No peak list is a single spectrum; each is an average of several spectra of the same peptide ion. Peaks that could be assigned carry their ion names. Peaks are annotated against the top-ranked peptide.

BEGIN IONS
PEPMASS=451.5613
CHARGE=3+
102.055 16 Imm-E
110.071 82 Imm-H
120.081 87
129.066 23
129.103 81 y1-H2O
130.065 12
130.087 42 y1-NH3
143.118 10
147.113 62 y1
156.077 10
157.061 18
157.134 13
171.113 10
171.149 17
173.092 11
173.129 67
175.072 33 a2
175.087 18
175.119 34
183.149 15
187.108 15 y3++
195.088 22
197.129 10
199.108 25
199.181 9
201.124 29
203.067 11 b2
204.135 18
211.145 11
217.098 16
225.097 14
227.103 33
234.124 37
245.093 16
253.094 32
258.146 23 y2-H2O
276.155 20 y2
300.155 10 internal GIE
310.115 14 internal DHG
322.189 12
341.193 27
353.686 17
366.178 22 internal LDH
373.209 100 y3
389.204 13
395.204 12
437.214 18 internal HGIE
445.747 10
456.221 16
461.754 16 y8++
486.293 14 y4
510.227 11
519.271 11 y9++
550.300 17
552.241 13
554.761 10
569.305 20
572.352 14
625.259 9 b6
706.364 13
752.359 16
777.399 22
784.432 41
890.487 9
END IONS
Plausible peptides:
1. N[Deamidated]SLDHGIELPEK [99%]
Chemical formula: C58H93N15O22
Share of listed intensity explained: 40%
Cleavages seen: 8 of 11
Source protein: Chemotaxis protein CheA (cheA, P07363)
Protein positions: 380-391
Protein's organism: Escherichia coli
Residues the ladder does not order: N1-S2, H5-G6, I7-E8

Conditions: The sample was taken from Escherichia coli. Fragmentation was carried out by HCD.